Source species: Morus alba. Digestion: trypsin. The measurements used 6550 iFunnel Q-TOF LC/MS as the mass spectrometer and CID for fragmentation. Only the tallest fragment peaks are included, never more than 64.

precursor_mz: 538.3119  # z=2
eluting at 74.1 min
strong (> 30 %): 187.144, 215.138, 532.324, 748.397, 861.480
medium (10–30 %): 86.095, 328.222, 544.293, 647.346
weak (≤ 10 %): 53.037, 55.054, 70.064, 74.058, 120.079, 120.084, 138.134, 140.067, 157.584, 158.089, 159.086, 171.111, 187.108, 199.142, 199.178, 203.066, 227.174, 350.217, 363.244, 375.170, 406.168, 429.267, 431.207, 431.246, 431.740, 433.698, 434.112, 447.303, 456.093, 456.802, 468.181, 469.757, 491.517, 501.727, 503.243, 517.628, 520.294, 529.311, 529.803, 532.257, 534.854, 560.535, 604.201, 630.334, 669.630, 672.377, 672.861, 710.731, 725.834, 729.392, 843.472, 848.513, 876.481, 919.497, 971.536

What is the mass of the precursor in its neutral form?
1074.609 Da [(m/z − 1.00728) × 2].

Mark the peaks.
- imm P, 70.064
- imm T, 74.058
- imm L/I, 86.095
- imm F, 120.079
- a2, 187.144
- internal-LL-CO, 199.178
- b2, 215.138
- internal-LL, 227.174
- b3, 328.222
- b4, 429.267
- y7++, 431.246
- prec-H2O++, 529.311
- prec-NH3++, 529.803
- y4, 532.324
- b5, 544.293
- y5-NH3, 630.334
- y5, 647.346
- y6, 748.397
- y7-H2O, 843.472
- y7, 861.480

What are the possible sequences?
TLLTDPIFR [0.95]